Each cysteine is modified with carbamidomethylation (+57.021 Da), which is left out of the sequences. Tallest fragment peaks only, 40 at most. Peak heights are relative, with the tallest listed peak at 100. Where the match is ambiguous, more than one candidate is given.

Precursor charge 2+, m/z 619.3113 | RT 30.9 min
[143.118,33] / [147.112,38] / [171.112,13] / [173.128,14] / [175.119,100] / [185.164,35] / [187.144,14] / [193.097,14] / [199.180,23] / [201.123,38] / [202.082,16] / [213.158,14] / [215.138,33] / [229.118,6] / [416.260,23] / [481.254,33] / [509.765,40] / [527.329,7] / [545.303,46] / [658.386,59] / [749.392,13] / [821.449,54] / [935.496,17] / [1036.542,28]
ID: SNTNYLELQR, 99%
Molecular formula: C52H84N16O19
Theoretical neutral mass: 1236.6099 Da
Precursor error: -1.5 ppm
Explained intensity: 54%
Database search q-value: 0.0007
Measured neutral mass: 1236.608 Da
Order not shown by the fragments: S1-N2, L8-Q9
Interpreted peaks:
* 175.119 = y1
* 202.082 = b2
* 416.260 = y3
* 509.765 = y8-H2O++
* 545.303 = y4
* 658.386 = y5
* 821.449 = y6
* 935.496 = y7
* 1036.542 = y8

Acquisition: Sample details: organism: Homo sapiens; material: dental calculus (ancient). Peptides were produced with trypsin as the protease. Spectra from Q Exactive HF.